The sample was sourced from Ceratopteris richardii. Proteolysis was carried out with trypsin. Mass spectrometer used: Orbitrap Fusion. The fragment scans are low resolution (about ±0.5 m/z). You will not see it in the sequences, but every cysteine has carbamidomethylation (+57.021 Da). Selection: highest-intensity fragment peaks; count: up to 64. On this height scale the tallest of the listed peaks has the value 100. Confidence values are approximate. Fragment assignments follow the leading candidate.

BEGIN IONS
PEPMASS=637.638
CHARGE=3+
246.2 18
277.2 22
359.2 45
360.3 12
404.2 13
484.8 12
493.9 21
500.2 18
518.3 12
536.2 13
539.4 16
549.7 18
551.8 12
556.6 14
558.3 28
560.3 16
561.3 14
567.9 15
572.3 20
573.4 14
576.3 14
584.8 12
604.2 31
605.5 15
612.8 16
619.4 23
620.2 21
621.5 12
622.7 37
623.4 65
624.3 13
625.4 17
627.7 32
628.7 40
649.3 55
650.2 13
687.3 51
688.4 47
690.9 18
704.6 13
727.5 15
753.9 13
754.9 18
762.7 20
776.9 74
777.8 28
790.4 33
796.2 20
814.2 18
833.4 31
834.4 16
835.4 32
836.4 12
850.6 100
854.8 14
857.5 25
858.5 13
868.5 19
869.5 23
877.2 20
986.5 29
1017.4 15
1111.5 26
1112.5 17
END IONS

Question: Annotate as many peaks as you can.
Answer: y2 at 246.2, y3 at 359.2, y3 isotope at 360.3, y9++ at 493.9, b5 at 536.2, y10++ at 558.3, y5 at 572.3, b11++ at 612.8, b6 at 649.3, b6 isotope at 650.2, y6 at 687.3, b13++ at 727.5, y13++ at 753.9, b14++ at 776.9, b15++ at 833.4, y8 at 857.5, y8 isotope at 858.5, y15++ at 877.2, y9 at 986.5, b10 at 1111.5, b10 isotope at 1112.5

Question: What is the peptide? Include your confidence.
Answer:
1. ASMDMIFEEGLDNVIAR, very high, 99%

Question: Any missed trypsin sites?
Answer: None were missed.